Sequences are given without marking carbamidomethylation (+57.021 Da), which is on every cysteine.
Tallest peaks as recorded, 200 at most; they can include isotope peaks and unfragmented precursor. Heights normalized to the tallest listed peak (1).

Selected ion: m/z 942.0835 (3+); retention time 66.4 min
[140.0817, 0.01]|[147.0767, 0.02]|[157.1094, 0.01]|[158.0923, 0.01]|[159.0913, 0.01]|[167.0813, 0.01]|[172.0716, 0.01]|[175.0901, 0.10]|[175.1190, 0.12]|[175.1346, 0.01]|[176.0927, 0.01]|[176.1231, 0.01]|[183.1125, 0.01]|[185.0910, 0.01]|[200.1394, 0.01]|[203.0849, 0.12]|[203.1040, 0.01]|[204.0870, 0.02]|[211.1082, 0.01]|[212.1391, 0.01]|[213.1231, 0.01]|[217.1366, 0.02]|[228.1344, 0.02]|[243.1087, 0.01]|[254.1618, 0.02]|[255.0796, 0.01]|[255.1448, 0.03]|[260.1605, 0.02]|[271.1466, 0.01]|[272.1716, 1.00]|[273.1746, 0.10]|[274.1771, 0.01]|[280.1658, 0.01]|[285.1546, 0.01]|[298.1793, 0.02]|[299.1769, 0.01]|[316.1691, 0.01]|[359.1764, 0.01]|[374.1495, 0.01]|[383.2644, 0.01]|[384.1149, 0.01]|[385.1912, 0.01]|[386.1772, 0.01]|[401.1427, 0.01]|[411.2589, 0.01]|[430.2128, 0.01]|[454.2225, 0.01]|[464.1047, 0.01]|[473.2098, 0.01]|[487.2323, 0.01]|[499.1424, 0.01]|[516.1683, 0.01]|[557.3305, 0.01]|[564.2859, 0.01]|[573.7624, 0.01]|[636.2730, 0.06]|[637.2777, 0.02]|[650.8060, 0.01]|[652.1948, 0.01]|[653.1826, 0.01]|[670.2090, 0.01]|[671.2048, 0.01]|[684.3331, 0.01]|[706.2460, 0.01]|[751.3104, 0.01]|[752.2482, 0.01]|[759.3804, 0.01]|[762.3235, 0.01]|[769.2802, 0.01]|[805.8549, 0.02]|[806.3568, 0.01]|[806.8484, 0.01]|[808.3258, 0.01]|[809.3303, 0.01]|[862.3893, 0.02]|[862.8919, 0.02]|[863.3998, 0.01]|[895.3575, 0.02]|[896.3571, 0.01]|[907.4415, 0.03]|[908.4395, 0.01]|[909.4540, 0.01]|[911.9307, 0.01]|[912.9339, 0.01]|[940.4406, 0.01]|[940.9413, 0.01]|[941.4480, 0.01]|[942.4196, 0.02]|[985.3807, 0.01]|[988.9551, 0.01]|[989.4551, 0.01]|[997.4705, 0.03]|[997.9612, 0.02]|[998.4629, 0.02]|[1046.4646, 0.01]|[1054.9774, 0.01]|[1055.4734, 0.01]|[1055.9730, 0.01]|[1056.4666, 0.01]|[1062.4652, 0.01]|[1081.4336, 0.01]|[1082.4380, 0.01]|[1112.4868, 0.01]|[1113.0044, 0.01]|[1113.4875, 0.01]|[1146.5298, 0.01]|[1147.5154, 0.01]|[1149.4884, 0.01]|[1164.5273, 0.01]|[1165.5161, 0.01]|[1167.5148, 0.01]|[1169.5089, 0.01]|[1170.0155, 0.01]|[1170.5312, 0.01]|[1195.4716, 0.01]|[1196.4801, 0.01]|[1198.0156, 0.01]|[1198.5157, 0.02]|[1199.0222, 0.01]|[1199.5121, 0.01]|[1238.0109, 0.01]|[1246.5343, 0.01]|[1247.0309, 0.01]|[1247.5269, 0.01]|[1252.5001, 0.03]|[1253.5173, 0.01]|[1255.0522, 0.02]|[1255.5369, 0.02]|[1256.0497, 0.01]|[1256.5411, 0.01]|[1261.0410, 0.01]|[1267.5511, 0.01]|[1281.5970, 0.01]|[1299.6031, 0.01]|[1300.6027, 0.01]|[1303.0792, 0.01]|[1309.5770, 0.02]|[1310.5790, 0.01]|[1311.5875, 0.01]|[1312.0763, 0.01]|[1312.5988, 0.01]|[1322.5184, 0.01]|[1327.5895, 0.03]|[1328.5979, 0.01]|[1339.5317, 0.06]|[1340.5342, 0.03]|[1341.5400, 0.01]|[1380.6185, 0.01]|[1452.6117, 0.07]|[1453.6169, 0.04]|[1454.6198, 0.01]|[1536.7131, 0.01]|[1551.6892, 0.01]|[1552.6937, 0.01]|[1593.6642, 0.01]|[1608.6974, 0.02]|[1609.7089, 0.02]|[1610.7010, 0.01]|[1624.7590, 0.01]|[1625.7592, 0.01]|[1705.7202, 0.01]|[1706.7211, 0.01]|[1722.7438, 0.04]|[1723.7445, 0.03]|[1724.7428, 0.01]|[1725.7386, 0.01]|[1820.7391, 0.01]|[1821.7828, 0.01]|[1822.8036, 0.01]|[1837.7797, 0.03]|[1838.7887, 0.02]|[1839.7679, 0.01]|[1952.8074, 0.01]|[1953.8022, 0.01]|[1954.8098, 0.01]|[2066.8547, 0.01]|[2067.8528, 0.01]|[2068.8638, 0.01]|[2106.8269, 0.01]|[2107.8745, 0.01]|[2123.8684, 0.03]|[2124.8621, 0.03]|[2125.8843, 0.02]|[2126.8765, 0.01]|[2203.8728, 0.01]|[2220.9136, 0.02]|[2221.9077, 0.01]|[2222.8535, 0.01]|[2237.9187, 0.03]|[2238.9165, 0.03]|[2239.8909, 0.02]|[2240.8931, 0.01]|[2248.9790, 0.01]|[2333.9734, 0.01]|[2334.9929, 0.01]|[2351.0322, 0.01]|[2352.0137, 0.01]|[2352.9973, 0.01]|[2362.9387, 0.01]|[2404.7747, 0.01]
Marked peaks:
y2: 272.1716
b2: 203.0849
y1: 175.1190
a2: 175.0901
y2 iso1: 273.1746
y8: 907.4415
y2-NH3: 255.1448
y19 2+: 997.4705
internal IN: 228.1344
y16 2+: 862.3893
y2-H2O: 254.1618
y15 2+: 805.8549
y24 2+: 1255.0522
y16 2+ iso1: 862.8919
y23 2+ iso1: 1198.5157
b2 iso1: 204.0870
y20 2+ iso1: 1055.4734
y23 2+: 1198.0156
internal NG: 172.0716
y8 iso1: 908.4395
y1-NH3: 158.0923
y18 2+: 940.4406
y23 2+ iso2: 1199.0222
y18 2+ iso1: 940.9413
y24-NH3 2+ iso1: 1247.0309
y24-NH3 2+: 1246.5343
y24-NH3 2+ iso2: 1247.5269
b3: 316.1691
y20 2+: 1054.9774
y20 2+ iso2: 1055.9730
y18 2+ iso2: 941.4480
internal GGRD: 386.1772
y15 2+ iso1: 806.3568
y21 2+: 1112.4868
imm(W): 159.0913
y2 iso2: 274.1771
internal ING: 285.1546
y15-NH3: 1593.6642
y1-H2O: 157.1094
internal NGND: 401.1427
y19-NH3 2+ iso1: 989.4551
y16 2+ iso2: 863.3998
b10-NH3: 985.3807
a2 iso1: 176.0927
y10-NH3: 1062.4652
y22 2+ iso1: 1170.0155
b5: 487.2323
y1 iso1: 176.1231
y17 2+: 911.9307
y20 2+ iso3: 1056.4666
y22 2+: 1169.5089
y11-NH3: 1149.4884
internal IN-CO: 200.1394
y8 2+: 454.2225
y19-NH3 2+: 988.9551
y25-NH3 2+: 1303.0792
y20-NH3 2+: 1046.4646
b4: 430.2128
internal MIN: 359.1764
Shortlist:
  AMINGNDDNGVISGNWSGDYSGGRDPR	90%
Mods: none | Precursor mass error: +0.7 ppm | Share of listed intensity explained: 56% | Protein match: protein-glutamine gamma-glutamyltransferase (TGM3, F6YMM5) | Location: 223-249 | Precursor neutral mass: 2823.229 Da | Specificity: one end was not made by the enzyme

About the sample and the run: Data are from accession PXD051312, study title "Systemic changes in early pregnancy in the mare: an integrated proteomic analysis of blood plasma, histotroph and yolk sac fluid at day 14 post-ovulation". The sample material stems from Equus caballus. The study examines systemic proteome changes in early equine pregnancy by comparing blood plasma from pregnant and non-pregnant Thoroughbred mares at day 14 after ovulation. Plasma results were aligned with proteomes of uterine fluid (histotroph) and conceptus yolk sac fluid from 14-day pregnant mares. Digestion: trypsin. Fragmentation technique: HCD.